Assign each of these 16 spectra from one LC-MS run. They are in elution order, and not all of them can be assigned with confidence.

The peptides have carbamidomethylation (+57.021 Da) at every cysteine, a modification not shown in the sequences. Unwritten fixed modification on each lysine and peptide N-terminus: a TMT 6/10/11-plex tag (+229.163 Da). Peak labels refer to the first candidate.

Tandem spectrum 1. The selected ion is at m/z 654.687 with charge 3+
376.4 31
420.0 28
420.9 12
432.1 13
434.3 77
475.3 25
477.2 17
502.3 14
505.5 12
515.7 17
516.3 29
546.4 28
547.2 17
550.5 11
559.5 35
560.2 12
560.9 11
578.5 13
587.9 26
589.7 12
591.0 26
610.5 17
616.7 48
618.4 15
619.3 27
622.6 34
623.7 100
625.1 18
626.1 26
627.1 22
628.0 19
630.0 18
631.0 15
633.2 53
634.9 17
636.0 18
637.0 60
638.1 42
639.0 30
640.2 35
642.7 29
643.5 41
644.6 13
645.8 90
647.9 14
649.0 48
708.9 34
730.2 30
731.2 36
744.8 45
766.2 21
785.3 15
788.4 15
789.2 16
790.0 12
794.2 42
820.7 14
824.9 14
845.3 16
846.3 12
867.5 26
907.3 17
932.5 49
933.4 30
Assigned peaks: 376.4 y1; 432.1 b2; 434.3 b7(2+); 475.3 y2; 515.7 b8(2+); 546.4 y3; 559.5 b9(2+); 587.9 b10(2+); 616.7 y10(2+) or b11(2+); 645.8 y11(2+); 708.9 b13(2+); 730.2 b6; 731.2 y5; 744.8 b14(2+); 788.4 y6; 794.2 b15(2+); 845.3 y7; 932.5 y8; 933.4 y8 M+1
Suggested sequence: SDGAIGHYSGGGQAVK
Assignment confidence: confident
Modifications: only the fixed ones
Formula: C79[13C]8H138N22[15N]2O27
Calculated monoisotopic mass: 1961.0372 Da
Explained intensity: 39%
Observed mass: 1961.039 Da

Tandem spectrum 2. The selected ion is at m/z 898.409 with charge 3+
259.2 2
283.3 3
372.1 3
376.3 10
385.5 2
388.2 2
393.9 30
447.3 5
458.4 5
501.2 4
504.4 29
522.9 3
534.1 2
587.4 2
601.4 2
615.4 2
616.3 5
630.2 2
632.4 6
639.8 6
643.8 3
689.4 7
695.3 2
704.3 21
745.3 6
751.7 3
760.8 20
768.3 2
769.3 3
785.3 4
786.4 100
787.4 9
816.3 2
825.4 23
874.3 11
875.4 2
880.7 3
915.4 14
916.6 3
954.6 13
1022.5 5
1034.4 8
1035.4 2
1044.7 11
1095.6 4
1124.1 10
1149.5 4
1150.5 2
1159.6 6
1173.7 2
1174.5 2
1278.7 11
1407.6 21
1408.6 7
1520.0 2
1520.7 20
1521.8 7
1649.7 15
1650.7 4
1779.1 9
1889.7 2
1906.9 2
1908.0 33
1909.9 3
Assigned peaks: 376.3 y1; 393.9 y6(2+); 447.3 y2; 458.4 y7(2+); 504.4 y3; 522.9 y8(2+); 616.3 b3; 632.4 y4; 639.8 b8(2+); 643.8 y10(2+); 689.4 y5; 695.3 b9-H2O(2+); 704.3 b9(2+); 745.3 b4; 760.8 b10(2+); 769.3 y6-NH3; 786.4 y6; 787.4 y6 M+1; 816.3 b11-H2O(2+); 825.4 b11(2+); 874.3 b5; 875.4 b5 M+1; 915.4 y7; 916.6 y7 M+1; 954.6 b13(2+); 1022.5 b15-H2O(2+); 1034.4 b6; 1035.4 b6 M+1; 1044.7 y8; 1095.6 b16(2+); 1124.1 b17(2+); 1149.5 b7; 1150.5 b7 M+1; 1173.7 y9; 1278.7 b8; 1407.6 b9; 1408.6 b9 M+1; 1520.7 b10; 1521.8 b10 M+1; 1649.7 b11; 1650.7 b11 M+1; 1908.0 b13
Suggested sequence: EEQEECDEELEEEPGQGAK
Assignment confidence: confident
Modifications: only the fixed ones
Formula: C104[13C]8H175N25[15N]2O47S
Calculated monoisotopic mass: 2692.2063 Da
Explained intensity: 89%
Observed mass: 2692.205 Da

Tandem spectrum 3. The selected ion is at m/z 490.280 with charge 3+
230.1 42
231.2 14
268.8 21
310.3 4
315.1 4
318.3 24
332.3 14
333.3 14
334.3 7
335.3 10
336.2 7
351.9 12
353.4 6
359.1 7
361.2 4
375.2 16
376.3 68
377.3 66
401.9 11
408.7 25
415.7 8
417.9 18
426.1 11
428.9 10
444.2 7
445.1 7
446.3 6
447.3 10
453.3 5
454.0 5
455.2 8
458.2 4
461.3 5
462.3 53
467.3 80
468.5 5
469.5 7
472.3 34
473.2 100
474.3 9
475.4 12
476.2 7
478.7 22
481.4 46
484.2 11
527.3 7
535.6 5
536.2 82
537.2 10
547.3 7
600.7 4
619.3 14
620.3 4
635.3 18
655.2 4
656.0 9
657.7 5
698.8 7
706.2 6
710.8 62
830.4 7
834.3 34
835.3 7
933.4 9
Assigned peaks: 268.8 y2(2+); 318.3 y3(2+); 359.1 b1; 376.3 y1; 408.7 b5-H2O(2+); 417.9 b5(2+); 426.1 y5(2+); 444.2 a2; 458.2 b6-H2O(2+); 467.3 b6(2+); 472.3 b2; 484.2 precursor-H2O(3+); 536.2 y2; 537.2 y2 M+1; 619.3 b3; 620.3 b3 M+1; 635.3 y3; 706.2 b4; 834.3 b5; 835.3 b5 M+1; 933.4 b6
Suggested sequence: ELFSQVCK
Assignment confidence: confident
Modifications: only the fixed ones
Formula: C60[13C]8H111N13[15N]2O18S
Calculated monoisotopic mass: 1467.8161 Da
Explained intensity: 42%
Observed mass: 1467.818 Da

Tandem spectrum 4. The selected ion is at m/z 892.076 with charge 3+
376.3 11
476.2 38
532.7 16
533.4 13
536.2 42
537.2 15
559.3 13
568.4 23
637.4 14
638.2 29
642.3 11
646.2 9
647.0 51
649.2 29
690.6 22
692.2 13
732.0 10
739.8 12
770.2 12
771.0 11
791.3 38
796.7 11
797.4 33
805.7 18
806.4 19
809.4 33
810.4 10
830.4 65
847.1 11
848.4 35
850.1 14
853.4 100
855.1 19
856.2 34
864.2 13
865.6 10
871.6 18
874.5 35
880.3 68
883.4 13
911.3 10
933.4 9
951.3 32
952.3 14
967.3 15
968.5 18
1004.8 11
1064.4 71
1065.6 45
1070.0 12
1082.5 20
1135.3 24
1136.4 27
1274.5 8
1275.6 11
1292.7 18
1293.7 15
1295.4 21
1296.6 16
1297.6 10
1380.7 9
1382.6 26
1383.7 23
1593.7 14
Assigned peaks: 376.3 y1; 476.2 b6(2+); 536.2 y2; 537.2 y2 M+1; 568.4 b8(2+); 647.0 y9(2+); 649.2 y3; 690.6 y10(2+); 692.2 b10(2+); 770.2 y11(2+); 791.3 y4-H2O; 806.4 y12(2+); 809.4 y4; 810.4 y4 M+1; 853.4 y13-H2O(2+); 880.3 b5; 933.4 b15(2+); 951.3 b6; 952.3 b6 M+1; 967.3 y6; 1064.4 b7; 1065.6 b7 M+1; 1070.0 b17(2+); 1082.5 y7; 1135.3 b8; 1275.6 y9-NH3; 1292.7 y9; 1293.7 y9 M+1; 1295.4 b9; 1382.6 b10; 1383.7 b10 M+1; 1593.7 y12-NH3
Suggested sequence: CSCENAIACSPIDGTCICK
Assignment confidence: confident
Modifications: only the fixed ones
Formula: C101[13C]8H182N28[15N]2O37S5
Calculated monoisotopic mass: 2673.2095 Da
Explained intensity: 61%
Observed mass: 2673.206 Da

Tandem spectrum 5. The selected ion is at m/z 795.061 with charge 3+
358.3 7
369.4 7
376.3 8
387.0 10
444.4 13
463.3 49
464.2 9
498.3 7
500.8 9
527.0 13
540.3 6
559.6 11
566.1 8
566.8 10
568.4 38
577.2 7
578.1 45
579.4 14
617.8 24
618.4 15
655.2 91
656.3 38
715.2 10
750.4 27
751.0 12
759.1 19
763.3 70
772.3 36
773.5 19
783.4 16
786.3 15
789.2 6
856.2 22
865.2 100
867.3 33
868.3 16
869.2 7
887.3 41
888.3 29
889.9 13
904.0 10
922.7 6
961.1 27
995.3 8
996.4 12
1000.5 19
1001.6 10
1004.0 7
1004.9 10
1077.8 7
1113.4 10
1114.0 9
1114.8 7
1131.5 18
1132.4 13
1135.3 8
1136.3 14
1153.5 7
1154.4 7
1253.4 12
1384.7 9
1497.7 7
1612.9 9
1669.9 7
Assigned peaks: 376.3 y1; 387.0 y5(2+); 444.4 y6(2+); 463.3 y2; 464.2 y2 M+1; 498.3 b6(2+); 540.3 b2; 566.1 y8(2+); 568.4 b8-H2O(2+); 578.1 y3; 617.8 b9-H2O(2+); 655.2 b3; 656.3 b3 M+1; 715.2 y4; 759.1 y12(2+); 772.3 y5; 773.5 y5 M+1; 789.2 precursor-H2O(3+); 865.2 y14(2+); 867.3 b5; 868.3 b5 M+1; 887.3 y6; 888.3 y6 M+1; 922.7 y15(2+); 961.1 b15(2+); 995.3 b6; 1000.5 y7; 1001.6 y7 M+1; 1004.0 y16(2+); 1004.9 b16(2+); 1131.5 y8; 1132.4 y8 M+1; 1135.3 b8-H2O; 1153.5 b8
Suggested sequence: FYDPDQGTVMIDGHDSK
Assignment confidence: confident
Modifications: only the fixed ones
Formula: C99[13C]8H161N23[15N]2O34S
Calculated monoisotopic mass: 2382.1568 Da
Explained intensity: 66%
Observed mass: 2382.161 Da

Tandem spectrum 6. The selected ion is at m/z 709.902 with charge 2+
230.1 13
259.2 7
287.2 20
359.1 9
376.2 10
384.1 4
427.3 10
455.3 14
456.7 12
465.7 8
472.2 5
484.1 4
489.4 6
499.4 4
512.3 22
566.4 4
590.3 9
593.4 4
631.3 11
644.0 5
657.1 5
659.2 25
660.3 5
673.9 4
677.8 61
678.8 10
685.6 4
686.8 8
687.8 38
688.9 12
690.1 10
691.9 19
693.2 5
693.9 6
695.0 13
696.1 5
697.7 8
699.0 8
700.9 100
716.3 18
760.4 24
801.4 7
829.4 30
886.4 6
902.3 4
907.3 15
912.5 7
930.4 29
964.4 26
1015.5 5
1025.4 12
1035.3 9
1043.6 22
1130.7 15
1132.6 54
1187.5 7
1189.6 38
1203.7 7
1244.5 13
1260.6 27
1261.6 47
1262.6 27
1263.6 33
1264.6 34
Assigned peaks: 259.2 a1; 287.2 b1; 359.1 y4-NH3; 376.2 y4; 384.1 b2; 427.3 a3; 455.3 b3; 472.2 y5-NH3; 489.4 y5; 512.3 b4; 590.3 y6; 631.3 a5; 659.2 b5; 660.3 b5 M+1; 700.9 precursor-H2O(2+); 716.3 b6; 760.4 y8; 801.4 a7; 829.4 b7; 907.3 y9; 912.5 b8-H2O; 930.4 b8; 964.4 y10; 1015.5 a9; 1025.4 b9-H2O; 1035.3 y11; 1043.6 b9; 1130.7 b10; 1132.6 y12; 1187.5 b11; 1244.5 b12
Suggested sequence: GPAGFGLTLSGGR
Assignment confidence: confident
Modifications: only the fixed ones
Formula: C60[13C]4H104N17[15N]O18
Calculated monoisotopic mass: 1417.7881 Da
Explained intensity: 53%
Observed mass: 1417.789 Da

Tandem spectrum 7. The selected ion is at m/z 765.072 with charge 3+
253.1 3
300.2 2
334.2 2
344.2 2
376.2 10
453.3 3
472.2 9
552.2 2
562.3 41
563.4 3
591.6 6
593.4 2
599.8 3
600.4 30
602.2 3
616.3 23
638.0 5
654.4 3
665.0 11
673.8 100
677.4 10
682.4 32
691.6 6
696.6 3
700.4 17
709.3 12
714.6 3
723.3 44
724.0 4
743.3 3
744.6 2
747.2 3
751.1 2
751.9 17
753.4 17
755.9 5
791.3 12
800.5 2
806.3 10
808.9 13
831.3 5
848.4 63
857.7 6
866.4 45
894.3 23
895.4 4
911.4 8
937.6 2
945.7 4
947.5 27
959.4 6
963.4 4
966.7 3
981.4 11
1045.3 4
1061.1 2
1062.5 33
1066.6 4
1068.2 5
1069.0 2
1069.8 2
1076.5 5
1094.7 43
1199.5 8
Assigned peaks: 344.2 b1; 376.2 y1; 472.2 b2; 562.3 y2; 563.4 y2 M+1; 600.4 y8(2+); 616.3 b9(2+); 665.0 b10-H2O(2+); 673.8 b10(2+); 677.4 y3; 682.4 b4; 700.4 y10(2+); 723.3 b11(2+); 751.9 b12(2+); 791.3 y4; 806.3 y12(2+); 808.9 b13(2+); 848.4 y5; 866.4 b14(2+); 894.3 b6; 895.4 b6 M+1; 911.4 y14(2+); 947.5 y6; 959.4 b15(2+); 963.4 b7-H2O; 981.4 b7; 1062.5 y7; 1094.7 b8; 1199.5 y8
Suggested sequence: NQPLPDSIHDVGNDWK
Assignment confidence: confident
Modifications: only the fixed ones
Formula: C96[13C]8H159N25[15N]2O31
Calculated monoisotopic mass: 2292.1904 Da
Explained intensity: 82%
Observed mass: 2292.194 Da

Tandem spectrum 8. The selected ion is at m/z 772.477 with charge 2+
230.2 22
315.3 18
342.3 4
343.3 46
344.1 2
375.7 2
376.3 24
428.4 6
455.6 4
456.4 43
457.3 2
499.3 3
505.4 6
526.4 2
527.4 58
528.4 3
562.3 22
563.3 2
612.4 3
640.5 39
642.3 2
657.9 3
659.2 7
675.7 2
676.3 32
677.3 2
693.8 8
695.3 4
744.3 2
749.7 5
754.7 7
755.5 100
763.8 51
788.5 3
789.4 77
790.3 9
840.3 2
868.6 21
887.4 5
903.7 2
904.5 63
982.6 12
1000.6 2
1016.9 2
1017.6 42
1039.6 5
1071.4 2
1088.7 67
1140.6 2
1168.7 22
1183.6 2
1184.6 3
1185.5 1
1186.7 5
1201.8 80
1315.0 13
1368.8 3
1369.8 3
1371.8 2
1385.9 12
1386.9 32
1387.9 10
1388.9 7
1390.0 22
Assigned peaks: 315.3 a1; 343.3 b1; 376.3 y1; 428.4 a2; 456.4 b2; 457.3 b2 M+1; 499.3 a3; 505.4 y2; 527.4 b3; 528.4 b3 M+1; 562.3 y3; 563.3 y3 M+1; 612.4 a4; 640.5 b4; 676.3 y4; 677.3 y4 M+1; 755.5 b5; 763.8 precursor-H2O(2+); 789.4 y5; 790.3 y5 M+1; 868.6 b6; 887.4 y6-NH3; 904.5 y6; 982.6 b7; 1000.6 y7-NH3; 1017.6 y7; 1039.6 b8; 1088.7 y8; 1168.7 b9; 1184.6 y9-NH3; 1185.5 y9-NH3 M+1; 1201.8 y9
Suggested sequence: IIAIDINGEK
Assignment confidence: confident
Modifications: only the fixed ones
Formula: C64[13C]8H124N14[15N]2O20
Calculated monoisotopic mass: 1542.9387 Da
Explained intensity: 81%
Observed mass: 1542.939 Da

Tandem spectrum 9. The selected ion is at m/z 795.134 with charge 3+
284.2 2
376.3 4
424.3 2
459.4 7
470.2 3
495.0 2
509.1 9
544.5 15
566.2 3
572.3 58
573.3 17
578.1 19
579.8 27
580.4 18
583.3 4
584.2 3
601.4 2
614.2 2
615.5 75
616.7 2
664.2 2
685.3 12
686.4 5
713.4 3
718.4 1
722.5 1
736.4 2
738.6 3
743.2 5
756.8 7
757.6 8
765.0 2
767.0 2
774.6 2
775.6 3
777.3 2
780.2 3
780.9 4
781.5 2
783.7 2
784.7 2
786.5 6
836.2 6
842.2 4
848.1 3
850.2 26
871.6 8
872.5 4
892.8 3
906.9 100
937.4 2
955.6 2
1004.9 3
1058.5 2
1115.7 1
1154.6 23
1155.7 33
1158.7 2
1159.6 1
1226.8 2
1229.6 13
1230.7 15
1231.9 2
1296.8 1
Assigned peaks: 376.3 y1; 459.4 b6(2+); 509.1 b7(2+); 544.5 b8(2+); 572.3 y3; 573.3 y3 M+1; 578.1 y7(2+); 579.8 b9(2+); 615.5 b10(2+); 685.3 y4; 686.4 y4 M+1; 718.4 b4; 756.8 b12(2+); 850.2 b13(2+); 871.6 y5; 872.5 y5 M+1; 906.9 b14(2+); 1154.6 y7; 1158.7 b9; 1159.6 b9 M+1; 1229.6 b10
Suggested sequence: THIHQAVAAAPWWLPVK
Assignment confidence: confident
Modifications: only the fixed ones
Formula: C109[13C]8H177N27[15N]2O24
Calculated monoisotopic mass: 2382.3730 Da
Explained intensity: 71%
Observed mass: 2382.380 Da

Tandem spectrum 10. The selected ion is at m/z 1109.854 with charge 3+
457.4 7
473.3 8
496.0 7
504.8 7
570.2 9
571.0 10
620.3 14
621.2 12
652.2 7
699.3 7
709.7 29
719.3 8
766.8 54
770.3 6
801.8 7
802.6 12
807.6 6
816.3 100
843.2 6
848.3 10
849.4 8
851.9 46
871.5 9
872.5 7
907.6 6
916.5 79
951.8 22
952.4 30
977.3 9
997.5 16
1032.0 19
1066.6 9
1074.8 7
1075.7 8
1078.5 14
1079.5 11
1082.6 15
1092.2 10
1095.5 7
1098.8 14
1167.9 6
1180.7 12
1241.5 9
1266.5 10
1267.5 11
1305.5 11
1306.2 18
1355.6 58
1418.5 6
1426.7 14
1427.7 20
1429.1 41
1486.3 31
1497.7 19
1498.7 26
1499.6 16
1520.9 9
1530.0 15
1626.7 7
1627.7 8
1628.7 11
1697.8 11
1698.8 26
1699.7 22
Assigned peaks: 457.4 b2; 473.3 y4; 504.8 b7(2+); 570.2 b3 or b8(2+); 620.3 y5; 699.3 b4; 709.7 b10(2+); 719.3 y6; 766.8 b11(2+); 770.3 b5; 816.3 b12(2+); 848.3 y7; 851.9 b13(2+); 871.5 b6; 951.8 b15(2+); 977.3 y8; 1074.8 b17(2+); 1078.5 y9; 1079.5 y9 M+1; 1266.5 y11; 1305.5 b21(2+); 1306.2 y23-H2O(2+); 1426.7 y12; 1497.7 y13; 1626.7 y14; 1627.7 y14 M+1; 1697.8 y15
Suggested sequence: NIIEATHMYDNVAEACSTTEEVFNSPR
Assignment confidence: confident
Modifications: only the fixed ones
Formula: C138[13C]4H220N37[15N]O50S2
Calculated monoisotopic mass: 3326.5386 Da
Explained intensity: 44%
Observed mass: 3326.540 Da

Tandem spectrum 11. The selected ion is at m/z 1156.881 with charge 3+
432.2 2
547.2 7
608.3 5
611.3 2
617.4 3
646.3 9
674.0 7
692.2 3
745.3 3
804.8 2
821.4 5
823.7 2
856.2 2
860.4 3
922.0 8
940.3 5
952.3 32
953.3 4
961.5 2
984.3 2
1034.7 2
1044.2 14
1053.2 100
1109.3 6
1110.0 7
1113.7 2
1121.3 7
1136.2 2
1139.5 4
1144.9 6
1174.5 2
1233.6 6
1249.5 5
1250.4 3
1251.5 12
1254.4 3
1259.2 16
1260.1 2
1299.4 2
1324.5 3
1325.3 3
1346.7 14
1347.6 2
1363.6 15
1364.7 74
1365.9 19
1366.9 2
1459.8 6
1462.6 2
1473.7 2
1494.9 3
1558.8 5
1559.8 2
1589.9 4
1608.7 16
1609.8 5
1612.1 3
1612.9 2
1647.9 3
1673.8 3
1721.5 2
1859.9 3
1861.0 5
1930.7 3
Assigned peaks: 432.2 y4; 547.2 y5; 646.3 y6; 692.2 b4; 745.3 y7; 821.4 b5; 860.4 y8; 922.0 b15-H2O(2+); 940.3 y17(2+); 952.3 b6; 953.3 b6 M+1; 961.5 y9; 1053.2 y19(2+); 1121.3 y10; 1174.5 b19(2+); 1233.6 b9-H2O; 1249.5 y11; 1250.4 y11 M+1; 1251.5 b9; 1259.2 y23(2+); 1324.5 y24(2+); 1346.7 b10-H2O; 1347.6 b10-H2O M+1; 1363.6 y12; 1364.7 b10; 1365.9 b10 M+1; 1589.9 b12; 1608.7 y14; 1609.8 y14 M+1; 1647.9 b28(2+); 1721.5 y15; 1861.0 b15
Suggested sequence: YALDEMPTTLPQGTINMNQCTDVVDGEAR
Assignment confidence: confident
Modifications: only the fixed ones
Formula: C142[13C]4H235N38[15N]O52S3
Calculated monoisotopic mass: 3467.6210 Da
Explained intensity: 78%
Observed mass: 3467.621 Da

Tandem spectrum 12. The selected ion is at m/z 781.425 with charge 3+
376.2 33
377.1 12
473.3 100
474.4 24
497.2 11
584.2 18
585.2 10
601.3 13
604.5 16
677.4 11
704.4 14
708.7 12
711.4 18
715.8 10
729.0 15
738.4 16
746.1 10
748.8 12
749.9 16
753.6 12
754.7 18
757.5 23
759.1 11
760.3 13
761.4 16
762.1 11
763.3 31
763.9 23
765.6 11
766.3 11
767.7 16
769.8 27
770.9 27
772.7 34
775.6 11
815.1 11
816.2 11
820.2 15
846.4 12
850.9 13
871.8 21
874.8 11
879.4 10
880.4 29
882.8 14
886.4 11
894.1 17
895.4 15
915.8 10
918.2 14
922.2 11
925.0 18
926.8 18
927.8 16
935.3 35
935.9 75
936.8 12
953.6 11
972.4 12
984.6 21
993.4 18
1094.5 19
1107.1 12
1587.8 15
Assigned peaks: 376.2 y1; 377.1 y1 M+1; 473.3 y2; 474.4 y2 M+1; 584.2 y3-NH3; 601.3 y3; 604.5 b8(2+); 738.4 y4; 763.3 b4; 775.6 precursor-H2O(3+); 871.8 b12(2+); 935.9 b13(2+); 972.4 y6; 993.4 b6
Suggested sequence: QLYEMVLTYSFHQPK
Assignment confidence: confident
Modifications: only the fixed ones
Formula: C104[13C]8H170N22[15N]2O28S
Calculated monoisotopic mass: 2341.2546 Da
Explained intensity: 34%
Observed mass: 2341.253 Da

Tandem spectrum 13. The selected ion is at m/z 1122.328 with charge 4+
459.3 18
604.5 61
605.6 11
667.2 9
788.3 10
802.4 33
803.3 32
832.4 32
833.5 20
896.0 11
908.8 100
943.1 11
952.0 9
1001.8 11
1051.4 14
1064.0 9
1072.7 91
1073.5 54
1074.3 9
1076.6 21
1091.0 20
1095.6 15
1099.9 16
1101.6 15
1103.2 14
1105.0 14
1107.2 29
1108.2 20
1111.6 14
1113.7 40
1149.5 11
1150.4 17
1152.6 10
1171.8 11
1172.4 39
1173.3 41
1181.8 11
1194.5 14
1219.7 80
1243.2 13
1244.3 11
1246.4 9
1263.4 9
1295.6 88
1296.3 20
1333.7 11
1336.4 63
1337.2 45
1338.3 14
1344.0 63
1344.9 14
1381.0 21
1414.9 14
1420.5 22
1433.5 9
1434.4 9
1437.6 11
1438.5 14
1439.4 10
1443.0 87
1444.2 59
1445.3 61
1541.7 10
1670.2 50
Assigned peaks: 459.3 b2; 604.5 y5; 605.6 y5 M+1; 802.4 b9(2+); 832.4 y7; 833.5 y7 M+1; 896.0 b18(3+); 908.8 b11(2+); 952.0 b12(2+); 1001.8 b13(2+); 1051.4 b14(2+); 1072.7 y19(2+); 1149.5 b7; 1172.4 b16(2+); 1243.2 y22(2+); 1246.4 b8; 1336.4 y24(2+); 1420.5 b20(2+); 1670.2 b25(2+)
Suggested sequence: TQPCSCWPKPDSVVLEWRPGSTAQILSDLDLTSQR
Assignment confidence: confident
Modifications: only the fixed ones
Formula: C190[13C]8H315N51[15N]2O61S2
Calculated monoisotopic mass: 4485.2826 Da
Explained intensity: 36%
Observed mass: 4485.283 Da

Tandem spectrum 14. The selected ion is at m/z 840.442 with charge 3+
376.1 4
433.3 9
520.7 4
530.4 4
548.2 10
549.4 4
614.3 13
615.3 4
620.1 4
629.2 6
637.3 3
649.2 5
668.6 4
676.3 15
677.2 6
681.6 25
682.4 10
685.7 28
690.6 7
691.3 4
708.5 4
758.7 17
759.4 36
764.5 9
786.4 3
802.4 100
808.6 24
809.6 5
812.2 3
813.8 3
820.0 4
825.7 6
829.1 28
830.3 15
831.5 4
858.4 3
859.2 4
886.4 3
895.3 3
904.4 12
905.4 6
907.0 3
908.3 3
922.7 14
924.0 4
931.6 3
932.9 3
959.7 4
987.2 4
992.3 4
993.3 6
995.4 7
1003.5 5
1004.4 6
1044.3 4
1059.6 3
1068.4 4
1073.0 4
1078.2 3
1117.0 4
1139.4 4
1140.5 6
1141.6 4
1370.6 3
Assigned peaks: 376.1 y1; 433.3 y2; 548.2 y3; 549.4 y3 M+1; 676.3 y4; 677.2 y4 M+1; 685.7 b10(2+); 758.7 b11(2+); 808.6 b12(2+); 904.4 y6; 905.4 y6 M+1; 922.7 b14(2+); 959.7 y15(2+); 1003.5 y7
Suggested sequence: CDPPLEVTDLFVDIQDGK
Assignment confidence: fairly confident
Modifications: only the fixed ones
Formula: C106[13C]8H181N23[15N]2O36S
Calculated monoisotopic mass: 2518.3031 Da
Explained intensity: 28%
Observed mass: 2518.304 Da

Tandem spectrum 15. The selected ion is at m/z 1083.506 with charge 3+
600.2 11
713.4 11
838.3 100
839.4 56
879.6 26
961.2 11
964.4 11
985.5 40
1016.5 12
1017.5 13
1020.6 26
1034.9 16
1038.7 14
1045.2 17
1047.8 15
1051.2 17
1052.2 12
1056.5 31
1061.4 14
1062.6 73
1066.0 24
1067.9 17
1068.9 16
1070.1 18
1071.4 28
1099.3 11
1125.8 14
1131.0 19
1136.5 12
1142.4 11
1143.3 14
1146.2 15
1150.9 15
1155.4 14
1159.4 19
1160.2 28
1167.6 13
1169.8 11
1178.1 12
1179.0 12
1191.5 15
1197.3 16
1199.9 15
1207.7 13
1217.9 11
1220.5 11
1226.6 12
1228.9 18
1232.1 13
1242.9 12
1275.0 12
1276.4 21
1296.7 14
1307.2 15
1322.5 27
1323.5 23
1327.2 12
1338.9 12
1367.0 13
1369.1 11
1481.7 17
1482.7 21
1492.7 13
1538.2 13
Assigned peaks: 600.2 b3; 713.4 b4; 838.3 y7; 839.4 y7 M+1; 879.6 b13(2+); 985.5 y8; 1017.5 b7; 1159.4 b9; 1322.5 b10; 1323.5 b10 M+1; 1482.7 b11
Suggested sequence: IEQLCSGAAYCQFM(+15.99)DMLFPGCVHLR
Assignment confidence: tentative
Lower-ranked matches: IEQLCSGAAYCQFMDM(+15.99)LFPGCVHLR [tentative]
Observed mass: 3247.496 Da

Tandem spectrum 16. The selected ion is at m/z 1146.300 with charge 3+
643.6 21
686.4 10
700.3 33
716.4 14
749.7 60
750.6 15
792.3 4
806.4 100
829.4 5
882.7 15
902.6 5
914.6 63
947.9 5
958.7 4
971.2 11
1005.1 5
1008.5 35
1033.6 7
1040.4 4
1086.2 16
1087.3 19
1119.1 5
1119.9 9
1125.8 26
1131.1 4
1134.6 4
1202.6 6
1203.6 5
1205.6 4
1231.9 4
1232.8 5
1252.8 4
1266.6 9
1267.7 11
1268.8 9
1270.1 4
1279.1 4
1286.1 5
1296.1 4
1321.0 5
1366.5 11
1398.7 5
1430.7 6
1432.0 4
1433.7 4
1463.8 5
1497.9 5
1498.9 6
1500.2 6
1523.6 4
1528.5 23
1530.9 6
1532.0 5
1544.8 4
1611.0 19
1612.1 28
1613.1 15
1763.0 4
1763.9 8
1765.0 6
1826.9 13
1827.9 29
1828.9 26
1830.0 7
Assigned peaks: 643.6 b8(2+); 700.3 b9(2+); 716.4 b2; 749.7 b10(2+); 806.4 b11(2+); 1086.2 b15(2+); 1125.8 b16-H2O(2+); 1134.6 b16(2+); 1266.6 y8; 1267.7 b8-H2O; 1268.8 b8-H2O M+1; 1398.7 b9; 1497.9 b10; 1611.0 b11; 1826.9 y12
Suggested sequence: KEPVGVCGIVIPWNYPLM(+15.99)M(+15.99)LSWK
Assignment confidence: fairly confident
Modifications: oxidation on M18 and oxidation on M19
Formula: C152[13C]12H257N32[15N]3O38S3
Calculated monoisotopic mass: 3435.8730 Da
Explained intensity: 42%
Observed mass: 3435.878 Da

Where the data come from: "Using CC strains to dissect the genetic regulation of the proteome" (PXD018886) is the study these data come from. Sample species: Mus musculus. Liver proteomes from male and female mice of 58 Collaborative Cross inbred strains were profiled to study genetic and sex regulation of protein abundance and map protein QTLs. Samples were multiplexed in twelve TMT11plex sets with a pooled reference channel, each fractionated before LC-MS/MS. Conditions of this sample: material: liver; strain: Collaborative Cross inbred strains (mixed); mixed: 10 Collaborative Cross mice of both sexes plus pooled reference channel. enzyme=trypsin. Mass spectrometer Orbitrap Fusion Lumos, fragmentation CID. Fragments were measured at unit resolution, so match them within 0.5 m/z.